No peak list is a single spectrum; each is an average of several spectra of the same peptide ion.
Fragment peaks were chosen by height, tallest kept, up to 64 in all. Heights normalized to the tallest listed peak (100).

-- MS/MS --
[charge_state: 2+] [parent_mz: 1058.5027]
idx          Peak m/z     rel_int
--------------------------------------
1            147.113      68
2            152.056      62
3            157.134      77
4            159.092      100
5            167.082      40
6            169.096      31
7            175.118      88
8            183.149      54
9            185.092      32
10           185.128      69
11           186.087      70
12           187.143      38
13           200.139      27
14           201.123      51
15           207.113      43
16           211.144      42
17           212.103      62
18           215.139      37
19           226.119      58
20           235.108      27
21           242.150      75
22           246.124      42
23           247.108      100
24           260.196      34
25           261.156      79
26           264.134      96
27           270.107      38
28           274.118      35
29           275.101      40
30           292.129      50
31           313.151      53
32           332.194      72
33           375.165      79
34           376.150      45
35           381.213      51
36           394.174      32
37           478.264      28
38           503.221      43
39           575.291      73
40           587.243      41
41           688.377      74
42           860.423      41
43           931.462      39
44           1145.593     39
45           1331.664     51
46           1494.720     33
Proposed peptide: QYTQTYN(+0.98)ATLAGDLGWANK
Match confidence: 0.99
Chemical formula: C94H138N24O32; Monoisotopic mass: 2114.9909 Da; Share of listed intensity explained: 58%
Annotation: y1 (147.113) | y2 (261.156) | y3 (332.194) | y5 (575.291) | y6 (688.377) | y8 (860.423) | y9 (931.462) | y11 (1145.593) | y13 (1331.664) | y14 (1494.720) | b2 (292.129) | b2-H2O (274.118) | b2-NH3 (275.101) | b3-H2O (375.165) | b3-NH3 (376.150) | b4-H2O (503.221) | a2 (264.134) | LA-CO internal (157.134) | LA internal (185.128) | AN internal (186.087) | TL-CO internal (187.143) | TL internal (215.139) | LAG internal (242.150) | imm(W) (159.092)

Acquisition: Taxon: Escherichia coli. The peptide ions were fragmented by HCD.